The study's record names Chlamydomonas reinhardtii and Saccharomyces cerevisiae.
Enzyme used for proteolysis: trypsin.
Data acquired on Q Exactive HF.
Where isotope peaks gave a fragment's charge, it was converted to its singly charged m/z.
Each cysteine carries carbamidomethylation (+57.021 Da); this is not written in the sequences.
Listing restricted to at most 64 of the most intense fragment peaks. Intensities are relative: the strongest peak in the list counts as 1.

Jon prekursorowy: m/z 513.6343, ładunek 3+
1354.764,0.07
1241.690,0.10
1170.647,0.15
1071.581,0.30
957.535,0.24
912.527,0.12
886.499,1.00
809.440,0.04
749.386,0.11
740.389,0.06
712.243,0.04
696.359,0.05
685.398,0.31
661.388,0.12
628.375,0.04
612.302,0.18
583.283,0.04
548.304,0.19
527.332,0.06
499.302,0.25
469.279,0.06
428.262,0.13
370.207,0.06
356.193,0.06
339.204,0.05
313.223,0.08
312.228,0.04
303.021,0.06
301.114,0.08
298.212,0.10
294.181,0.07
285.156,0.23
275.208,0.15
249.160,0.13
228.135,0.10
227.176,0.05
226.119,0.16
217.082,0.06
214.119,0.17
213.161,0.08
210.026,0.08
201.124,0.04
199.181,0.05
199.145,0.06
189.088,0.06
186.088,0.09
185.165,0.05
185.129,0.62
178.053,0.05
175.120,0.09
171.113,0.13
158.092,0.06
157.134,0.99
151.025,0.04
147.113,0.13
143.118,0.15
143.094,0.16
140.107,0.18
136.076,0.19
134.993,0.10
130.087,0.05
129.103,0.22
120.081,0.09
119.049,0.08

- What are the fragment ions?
  147.113 y1; 275.208 y2; 548.304 y5; 661.388 y6; 886.499 y8; 957.535 y9; 1071.581 y10; 1170.647 y11; 1241.690 y12; 1354.764 y13; 185.129 b2; 298.212 b3; 129.103 y1-H2O; 130.087 y1-NH3; 157.134 a2; 143.118 internal AV-CO; 158.092 internal NA-CO; 171.113 internal AV; 186.088 internal NA; 199.181 internal IL-CO; 201.124 internal IS; 214.119 internal VN; 226.119 internal PQ; 227.176 internal IL; 285.156 internal AVN; 339.204 internal PQI; 356.193 internal AVNA; 612.302 internal PQISAD

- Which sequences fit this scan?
  AILAVNAPQISADKK
Posterior probability: 99%
Runners-up: none in contention

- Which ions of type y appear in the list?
  y1, y2, y5, y6, y8, y9, y10, y11, y12 and y13.

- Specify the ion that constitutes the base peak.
  The ion y8 gives the peak at m/z 886.499; it corresponds to the last 8 residues (PQISADKK), charge 1+.

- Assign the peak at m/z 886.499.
  The ion y8 gives the peak at m/z 886.499; it corresponds to the last 8 residues (PQISADKK), charge 1+.

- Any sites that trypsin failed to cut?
  1 found, after K14.